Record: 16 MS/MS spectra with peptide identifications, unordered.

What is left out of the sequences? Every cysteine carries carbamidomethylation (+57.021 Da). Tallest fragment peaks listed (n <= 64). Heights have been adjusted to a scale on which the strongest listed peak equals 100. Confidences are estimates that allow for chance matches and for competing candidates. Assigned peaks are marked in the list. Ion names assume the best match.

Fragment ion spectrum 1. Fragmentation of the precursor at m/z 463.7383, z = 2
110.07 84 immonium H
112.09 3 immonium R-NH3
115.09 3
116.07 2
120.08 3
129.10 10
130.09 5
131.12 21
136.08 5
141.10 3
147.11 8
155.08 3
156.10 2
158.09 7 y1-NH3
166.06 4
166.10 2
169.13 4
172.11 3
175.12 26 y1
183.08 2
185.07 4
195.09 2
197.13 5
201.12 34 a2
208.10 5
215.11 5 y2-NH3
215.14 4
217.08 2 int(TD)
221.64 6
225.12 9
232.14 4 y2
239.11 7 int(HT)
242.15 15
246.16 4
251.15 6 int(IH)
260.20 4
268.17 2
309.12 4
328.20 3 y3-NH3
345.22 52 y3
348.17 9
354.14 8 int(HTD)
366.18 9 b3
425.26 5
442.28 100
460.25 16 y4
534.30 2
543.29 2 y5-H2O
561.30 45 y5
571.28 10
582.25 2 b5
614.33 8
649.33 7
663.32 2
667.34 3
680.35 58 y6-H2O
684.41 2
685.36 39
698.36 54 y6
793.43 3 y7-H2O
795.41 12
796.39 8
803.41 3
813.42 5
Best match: DIHTDIGR
Probability correct: 99%
Error: +0.3 ppm; Bonds covered: 6 of 7; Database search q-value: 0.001; Stretches of unproven order: D1-I2

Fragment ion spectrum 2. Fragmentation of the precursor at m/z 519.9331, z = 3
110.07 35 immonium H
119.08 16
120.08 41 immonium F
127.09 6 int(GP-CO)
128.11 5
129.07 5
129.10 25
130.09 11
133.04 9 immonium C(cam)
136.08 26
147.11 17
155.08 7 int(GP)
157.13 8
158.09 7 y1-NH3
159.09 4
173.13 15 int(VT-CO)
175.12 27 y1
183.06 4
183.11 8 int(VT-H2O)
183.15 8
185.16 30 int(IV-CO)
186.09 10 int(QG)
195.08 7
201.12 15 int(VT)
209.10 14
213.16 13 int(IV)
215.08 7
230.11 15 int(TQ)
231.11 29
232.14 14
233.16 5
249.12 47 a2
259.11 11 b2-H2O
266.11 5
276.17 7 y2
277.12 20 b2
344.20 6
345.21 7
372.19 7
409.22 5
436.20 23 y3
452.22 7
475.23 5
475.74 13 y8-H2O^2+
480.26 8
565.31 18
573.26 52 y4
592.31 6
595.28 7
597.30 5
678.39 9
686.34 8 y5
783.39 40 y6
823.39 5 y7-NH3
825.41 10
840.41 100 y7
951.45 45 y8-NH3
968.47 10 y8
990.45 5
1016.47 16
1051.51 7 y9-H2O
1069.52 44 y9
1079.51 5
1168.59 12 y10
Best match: EFIVTQGPLHCTR
Probability correct: 99%
Error: +0.3 ppm; Bonds covered: 11 of 12; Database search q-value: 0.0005; Stretches of unproven order: E1-F2

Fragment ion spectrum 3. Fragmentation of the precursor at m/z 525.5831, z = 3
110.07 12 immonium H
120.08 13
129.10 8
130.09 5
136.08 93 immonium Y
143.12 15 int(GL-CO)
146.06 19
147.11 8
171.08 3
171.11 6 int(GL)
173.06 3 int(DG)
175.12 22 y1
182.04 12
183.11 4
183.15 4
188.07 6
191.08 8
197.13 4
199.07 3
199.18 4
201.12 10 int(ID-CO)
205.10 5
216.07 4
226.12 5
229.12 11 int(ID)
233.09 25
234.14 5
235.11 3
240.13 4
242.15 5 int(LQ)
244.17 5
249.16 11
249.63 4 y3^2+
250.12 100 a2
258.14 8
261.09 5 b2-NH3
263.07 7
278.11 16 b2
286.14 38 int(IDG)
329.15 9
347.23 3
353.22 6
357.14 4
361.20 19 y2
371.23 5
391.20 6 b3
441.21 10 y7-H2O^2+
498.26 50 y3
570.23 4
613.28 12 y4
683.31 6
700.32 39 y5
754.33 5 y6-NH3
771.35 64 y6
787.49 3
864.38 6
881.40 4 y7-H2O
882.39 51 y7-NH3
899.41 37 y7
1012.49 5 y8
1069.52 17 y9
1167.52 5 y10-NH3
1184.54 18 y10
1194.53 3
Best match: NYIDGLQASDHWR
Probability correct: 99%
Error: +0.1 ppm; Bonds covered: 11 of 12; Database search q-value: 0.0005; Stretches of unproven order: N1-Y2

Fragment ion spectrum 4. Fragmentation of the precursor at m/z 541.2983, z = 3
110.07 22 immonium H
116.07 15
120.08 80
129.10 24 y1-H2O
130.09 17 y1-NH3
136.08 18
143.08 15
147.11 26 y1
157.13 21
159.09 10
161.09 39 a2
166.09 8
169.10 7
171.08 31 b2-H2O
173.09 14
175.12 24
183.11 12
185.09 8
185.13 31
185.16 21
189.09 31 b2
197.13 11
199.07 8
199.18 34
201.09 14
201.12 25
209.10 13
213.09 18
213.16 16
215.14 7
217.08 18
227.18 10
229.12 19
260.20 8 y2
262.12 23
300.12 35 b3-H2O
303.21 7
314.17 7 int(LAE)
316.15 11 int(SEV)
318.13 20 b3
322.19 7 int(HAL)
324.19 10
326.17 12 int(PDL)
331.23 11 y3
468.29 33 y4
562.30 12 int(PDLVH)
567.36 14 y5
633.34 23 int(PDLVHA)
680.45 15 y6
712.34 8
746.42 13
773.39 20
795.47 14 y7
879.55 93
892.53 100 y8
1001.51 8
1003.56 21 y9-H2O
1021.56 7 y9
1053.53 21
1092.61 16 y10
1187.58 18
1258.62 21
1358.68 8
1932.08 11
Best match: TSEVLAEPDLVHALK
Probability correct: 99%
Error: +0.5 ppm; Bonds covered: 12 of 14; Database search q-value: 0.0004; Stretches of unproven order: T1-S2, V4-L5

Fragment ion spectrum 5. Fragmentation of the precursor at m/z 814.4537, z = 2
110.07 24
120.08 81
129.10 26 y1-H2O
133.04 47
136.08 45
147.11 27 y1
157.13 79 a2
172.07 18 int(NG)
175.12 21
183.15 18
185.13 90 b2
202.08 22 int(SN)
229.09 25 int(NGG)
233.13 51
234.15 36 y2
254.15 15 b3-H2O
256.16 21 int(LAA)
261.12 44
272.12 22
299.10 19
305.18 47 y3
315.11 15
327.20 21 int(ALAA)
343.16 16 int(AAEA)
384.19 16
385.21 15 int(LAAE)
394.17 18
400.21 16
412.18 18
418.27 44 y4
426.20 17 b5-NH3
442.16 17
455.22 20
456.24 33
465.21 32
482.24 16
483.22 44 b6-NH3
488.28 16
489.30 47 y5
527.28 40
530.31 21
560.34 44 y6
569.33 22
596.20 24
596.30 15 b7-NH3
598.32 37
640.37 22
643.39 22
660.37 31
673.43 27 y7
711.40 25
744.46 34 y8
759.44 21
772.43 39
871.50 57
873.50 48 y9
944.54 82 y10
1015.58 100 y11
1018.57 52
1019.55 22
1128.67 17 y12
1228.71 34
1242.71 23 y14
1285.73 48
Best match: LASNGGLAAEALAALASK
Probability correct: 99%
Error: -0.8 ppm; Bonds covered: 14 of 17; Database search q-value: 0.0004; Stretches of unproven order: L1-A2, S3-N4

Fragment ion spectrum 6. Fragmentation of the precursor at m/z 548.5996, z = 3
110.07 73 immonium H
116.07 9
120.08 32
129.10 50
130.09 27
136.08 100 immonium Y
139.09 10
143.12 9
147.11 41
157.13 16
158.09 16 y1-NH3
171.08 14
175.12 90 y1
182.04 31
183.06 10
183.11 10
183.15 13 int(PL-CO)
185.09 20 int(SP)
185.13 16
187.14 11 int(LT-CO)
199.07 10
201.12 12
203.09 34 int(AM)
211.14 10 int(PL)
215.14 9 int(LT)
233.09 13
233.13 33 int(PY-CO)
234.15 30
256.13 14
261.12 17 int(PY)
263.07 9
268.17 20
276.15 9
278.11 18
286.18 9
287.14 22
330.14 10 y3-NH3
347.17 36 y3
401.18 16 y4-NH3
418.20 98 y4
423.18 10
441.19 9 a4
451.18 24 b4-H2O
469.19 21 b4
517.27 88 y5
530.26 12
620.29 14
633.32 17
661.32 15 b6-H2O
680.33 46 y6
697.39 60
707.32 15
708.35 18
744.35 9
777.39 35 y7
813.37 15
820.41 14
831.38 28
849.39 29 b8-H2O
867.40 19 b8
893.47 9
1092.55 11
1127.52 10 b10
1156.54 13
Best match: EAMHPLTSPYVAGDR
Probability correct: 99%
Error: -0.2 ppm; Bonds covered: 7 of 14; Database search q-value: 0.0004; Stretches of unproven order: E1-H4, P5-S8, G13-D14

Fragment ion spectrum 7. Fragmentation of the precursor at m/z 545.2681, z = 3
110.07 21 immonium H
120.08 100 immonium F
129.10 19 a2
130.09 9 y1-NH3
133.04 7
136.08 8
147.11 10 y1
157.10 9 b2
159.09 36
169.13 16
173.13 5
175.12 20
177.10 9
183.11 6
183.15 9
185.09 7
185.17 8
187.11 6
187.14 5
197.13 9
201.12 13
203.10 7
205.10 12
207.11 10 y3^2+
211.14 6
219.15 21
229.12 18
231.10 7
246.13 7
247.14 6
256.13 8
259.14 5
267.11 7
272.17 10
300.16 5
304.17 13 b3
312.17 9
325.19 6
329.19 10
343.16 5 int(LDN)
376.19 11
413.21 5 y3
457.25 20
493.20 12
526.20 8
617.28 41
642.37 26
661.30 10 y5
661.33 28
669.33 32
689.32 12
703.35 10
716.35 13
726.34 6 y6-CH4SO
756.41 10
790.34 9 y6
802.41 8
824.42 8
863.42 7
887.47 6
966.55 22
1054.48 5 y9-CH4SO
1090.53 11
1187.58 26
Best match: VGFVLDNVETM[Oxidation]HEK
Probability correct: 90%
Error: +0.4 ppm; Bonds covered: 6 of 13; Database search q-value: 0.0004; Stretches of unproven order: V1-G2, V4-V8, T10-M11, H12-E13

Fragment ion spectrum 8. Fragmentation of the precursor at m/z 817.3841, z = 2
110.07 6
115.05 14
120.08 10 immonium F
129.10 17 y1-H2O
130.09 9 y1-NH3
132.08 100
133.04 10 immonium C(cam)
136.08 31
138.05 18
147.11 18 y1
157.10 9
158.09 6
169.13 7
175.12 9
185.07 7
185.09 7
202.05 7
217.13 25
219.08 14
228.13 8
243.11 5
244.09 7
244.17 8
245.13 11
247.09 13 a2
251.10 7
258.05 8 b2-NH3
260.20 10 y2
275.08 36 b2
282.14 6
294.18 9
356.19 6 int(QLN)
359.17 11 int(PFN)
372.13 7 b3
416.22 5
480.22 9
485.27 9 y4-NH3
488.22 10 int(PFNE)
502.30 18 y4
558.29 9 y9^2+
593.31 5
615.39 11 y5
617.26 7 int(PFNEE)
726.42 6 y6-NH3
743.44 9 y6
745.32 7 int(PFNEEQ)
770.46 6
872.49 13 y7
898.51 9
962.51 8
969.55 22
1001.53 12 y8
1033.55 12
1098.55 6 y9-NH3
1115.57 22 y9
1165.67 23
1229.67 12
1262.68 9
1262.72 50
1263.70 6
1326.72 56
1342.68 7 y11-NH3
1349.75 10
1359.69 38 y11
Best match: NCPFNEEQLNQLK
Probability correct: 99%
Error: -1.8 ppm; Bonds covered: 10 of 12; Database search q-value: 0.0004; Stretches of unproven order: N1-C2, N10-Q11

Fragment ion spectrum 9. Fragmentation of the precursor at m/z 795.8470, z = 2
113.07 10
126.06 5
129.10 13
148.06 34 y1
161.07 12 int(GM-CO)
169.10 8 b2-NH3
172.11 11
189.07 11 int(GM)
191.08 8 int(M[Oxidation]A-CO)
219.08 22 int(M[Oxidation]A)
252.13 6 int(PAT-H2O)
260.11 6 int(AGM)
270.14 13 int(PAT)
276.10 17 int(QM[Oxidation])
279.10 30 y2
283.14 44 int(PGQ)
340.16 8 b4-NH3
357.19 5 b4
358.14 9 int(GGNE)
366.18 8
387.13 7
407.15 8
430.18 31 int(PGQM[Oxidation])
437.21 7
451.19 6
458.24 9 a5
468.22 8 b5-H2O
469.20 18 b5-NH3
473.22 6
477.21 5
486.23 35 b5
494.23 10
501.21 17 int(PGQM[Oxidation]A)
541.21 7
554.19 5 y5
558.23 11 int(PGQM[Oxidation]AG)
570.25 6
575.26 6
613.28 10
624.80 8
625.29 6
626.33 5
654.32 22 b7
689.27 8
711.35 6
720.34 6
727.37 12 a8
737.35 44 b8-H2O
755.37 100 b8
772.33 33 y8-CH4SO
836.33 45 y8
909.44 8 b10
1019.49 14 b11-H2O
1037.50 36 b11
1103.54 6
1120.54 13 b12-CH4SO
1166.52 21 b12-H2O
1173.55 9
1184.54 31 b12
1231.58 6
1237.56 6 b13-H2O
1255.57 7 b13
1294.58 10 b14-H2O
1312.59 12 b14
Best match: KGGNEPATPGQM[Oxidation]AGME
Probability correct: 99%
Error: -1.2 ppm; Bonds covered: 10 of 15; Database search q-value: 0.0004; Stretches of unproven order: K1-N4, P6-A7, P9-G10

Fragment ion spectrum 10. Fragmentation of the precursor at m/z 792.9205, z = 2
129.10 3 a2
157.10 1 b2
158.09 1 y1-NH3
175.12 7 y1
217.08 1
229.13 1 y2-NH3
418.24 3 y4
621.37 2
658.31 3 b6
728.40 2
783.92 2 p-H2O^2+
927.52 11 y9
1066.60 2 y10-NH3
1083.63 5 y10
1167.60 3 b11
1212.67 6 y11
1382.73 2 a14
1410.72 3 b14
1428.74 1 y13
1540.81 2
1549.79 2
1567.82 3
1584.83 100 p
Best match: GVSEERPGLLETAAR
Probability correct: 90%
Error: -0.2 ppm; Bonds covered: 6 of 14; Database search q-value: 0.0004; Stretches of unproven order: G1-V2, S3-E4, P7-E11, T12-A14

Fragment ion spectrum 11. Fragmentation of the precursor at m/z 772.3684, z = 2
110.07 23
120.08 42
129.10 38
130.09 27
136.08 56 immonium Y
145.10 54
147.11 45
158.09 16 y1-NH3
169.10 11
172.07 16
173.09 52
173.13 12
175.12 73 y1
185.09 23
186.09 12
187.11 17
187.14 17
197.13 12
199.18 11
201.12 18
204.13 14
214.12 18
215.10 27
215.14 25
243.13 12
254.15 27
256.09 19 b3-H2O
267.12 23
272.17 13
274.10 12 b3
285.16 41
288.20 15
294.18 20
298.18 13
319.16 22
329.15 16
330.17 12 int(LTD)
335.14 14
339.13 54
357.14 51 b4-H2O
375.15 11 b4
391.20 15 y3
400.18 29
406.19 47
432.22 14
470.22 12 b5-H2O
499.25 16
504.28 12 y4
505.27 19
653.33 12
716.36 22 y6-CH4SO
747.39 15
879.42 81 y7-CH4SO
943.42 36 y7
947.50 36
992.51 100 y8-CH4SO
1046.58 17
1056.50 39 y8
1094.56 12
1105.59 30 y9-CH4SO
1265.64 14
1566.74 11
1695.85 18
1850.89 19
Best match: GDTTILYM[Oxidation]ELTDR
Probability correct: 99%
Error: -0.9 ppm; Bonds covered: 7 of 12; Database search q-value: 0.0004; Stretches of unproven order: G1-T3, Y7-E9, T11-D12

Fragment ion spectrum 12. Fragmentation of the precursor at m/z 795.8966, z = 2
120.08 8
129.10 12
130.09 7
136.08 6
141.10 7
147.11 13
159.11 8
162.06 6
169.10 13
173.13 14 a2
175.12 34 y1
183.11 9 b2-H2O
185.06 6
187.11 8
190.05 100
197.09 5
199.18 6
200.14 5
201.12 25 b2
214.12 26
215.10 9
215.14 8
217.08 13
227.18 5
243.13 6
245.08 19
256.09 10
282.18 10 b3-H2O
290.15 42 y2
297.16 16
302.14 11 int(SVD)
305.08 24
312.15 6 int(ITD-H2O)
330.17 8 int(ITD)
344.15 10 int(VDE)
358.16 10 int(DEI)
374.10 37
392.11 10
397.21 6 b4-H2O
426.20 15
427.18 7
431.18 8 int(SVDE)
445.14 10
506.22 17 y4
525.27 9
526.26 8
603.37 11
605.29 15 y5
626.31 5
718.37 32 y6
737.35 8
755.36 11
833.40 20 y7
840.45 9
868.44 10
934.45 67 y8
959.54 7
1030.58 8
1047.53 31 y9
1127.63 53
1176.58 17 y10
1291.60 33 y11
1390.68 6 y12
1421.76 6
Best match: LSVDEITDLVTDDR
Probability correct: 99%
Error: +0.1 ppm; Bonds covered: 11 of 13; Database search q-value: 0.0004; Stretches of unproven order: L1-S2, T11-D12

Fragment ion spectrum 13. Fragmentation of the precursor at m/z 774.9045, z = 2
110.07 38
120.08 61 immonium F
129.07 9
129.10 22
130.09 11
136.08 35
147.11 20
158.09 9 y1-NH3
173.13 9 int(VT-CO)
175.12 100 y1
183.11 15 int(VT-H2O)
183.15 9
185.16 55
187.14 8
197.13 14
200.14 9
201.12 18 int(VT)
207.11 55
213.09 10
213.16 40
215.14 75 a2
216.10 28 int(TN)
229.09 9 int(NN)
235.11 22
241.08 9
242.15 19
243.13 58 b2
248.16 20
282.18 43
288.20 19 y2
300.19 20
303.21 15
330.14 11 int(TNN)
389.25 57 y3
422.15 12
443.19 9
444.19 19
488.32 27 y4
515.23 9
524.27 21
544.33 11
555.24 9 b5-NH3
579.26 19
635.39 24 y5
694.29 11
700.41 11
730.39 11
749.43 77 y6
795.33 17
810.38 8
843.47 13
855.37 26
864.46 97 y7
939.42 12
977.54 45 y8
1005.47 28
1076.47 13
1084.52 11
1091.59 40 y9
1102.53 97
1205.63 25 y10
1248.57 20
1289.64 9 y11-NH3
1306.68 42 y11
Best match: IETNNLDNFVTIR
Probability correct: 99%
Error: +0.0 ppm; Bonds covered: 11 of 12; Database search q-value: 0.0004; Stretches of unproven order: I1-E2

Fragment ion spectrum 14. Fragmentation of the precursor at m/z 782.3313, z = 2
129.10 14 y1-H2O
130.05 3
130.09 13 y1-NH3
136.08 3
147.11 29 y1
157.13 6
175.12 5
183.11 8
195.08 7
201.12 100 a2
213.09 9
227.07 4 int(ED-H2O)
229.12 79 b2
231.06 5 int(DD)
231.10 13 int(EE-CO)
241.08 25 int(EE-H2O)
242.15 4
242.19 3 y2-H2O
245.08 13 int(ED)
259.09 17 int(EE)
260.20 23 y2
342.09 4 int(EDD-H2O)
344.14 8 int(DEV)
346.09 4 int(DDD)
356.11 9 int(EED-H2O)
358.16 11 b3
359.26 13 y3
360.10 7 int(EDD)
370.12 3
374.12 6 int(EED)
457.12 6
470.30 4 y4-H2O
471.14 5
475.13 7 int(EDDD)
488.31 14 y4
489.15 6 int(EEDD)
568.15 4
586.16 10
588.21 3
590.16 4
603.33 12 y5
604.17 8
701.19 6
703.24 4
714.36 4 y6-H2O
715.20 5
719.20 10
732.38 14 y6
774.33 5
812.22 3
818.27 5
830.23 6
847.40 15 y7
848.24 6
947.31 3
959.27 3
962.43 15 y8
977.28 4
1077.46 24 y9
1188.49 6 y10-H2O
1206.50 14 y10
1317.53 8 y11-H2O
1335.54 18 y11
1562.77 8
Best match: VEEEDDDEDEVIK
Probability correct: 99%
Error: +0.6 ppm; Bonds covered: 11 of 12; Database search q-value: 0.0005; Stretches of unproven order: V1-E2

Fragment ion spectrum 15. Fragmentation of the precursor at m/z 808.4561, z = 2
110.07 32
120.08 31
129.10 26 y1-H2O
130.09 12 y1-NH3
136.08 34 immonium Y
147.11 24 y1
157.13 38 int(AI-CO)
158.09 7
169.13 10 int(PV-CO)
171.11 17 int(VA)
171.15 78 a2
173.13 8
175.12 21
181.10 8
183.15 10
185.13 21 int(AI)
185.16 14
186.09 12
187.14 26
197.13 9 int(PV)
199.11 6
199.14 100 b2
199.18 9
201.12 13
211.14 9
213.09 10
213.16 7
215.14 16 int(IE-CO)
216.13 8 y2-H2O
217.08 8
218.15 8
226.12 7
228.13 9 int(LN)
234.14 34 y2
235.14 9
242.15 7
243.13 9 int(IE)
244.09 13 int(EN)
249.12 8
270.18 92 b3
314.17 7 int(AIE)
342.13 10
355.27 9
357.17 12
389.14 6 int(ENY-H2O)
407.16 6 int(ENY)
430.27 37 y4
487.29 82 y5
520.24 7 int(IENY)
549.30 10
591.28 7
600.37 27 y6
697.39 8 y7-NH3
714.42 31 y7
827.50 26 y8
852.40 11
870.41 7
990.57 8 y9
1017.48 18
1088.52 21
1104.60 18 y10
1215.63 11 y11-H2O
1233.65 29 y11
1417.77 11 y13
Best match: VVAIENYLNIGPVSK
Probability correct: 99%
Error: -0.3 ppm; Bonds covered: 12 of 14; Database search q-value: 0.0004; Stretches of unproven order: P12-V13

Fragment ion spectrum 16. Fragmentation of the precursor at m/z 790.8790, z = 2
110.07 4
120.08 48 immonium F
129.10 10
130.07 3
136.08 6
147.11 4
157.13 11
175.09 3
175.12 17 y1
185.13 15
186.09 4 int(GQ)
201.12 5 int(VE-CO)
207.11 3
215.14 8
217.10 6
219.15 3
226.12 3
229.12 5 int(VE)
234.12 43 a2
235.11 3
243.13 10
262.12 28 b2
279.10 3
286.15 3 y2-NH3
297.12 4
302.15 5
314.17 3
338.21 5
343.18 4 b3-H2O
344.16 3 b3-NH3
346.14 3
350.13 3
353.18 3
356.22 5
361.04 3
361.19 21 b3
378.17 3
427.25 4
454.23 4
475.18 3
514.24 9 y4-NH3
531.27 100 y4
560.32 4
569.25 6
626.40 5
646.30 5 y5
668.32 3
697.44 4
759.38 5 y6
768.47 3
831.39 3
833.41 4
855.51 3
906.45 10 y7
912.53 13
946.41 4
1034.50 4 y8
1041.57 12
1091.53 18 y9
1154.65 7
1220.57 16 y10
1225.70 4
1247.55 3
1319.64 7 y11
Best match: NFVEGQFLDPMQR
Probability correct: 99%
Error: -1.2 ppm; Bonds covered: 9 of 12; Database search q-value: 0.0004; Stretches of unproven order: N1-F2, P10-Q12

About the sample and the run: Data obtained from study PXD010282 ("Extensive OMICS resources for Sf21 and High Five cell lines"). Species in the dataset: Spodoptera frugiperda and Trichoplusia ni. Protease for the digest: trypsin. Multiply charged fragments may be listed at their singly charged m/z, since the data were charge-deconvoluted.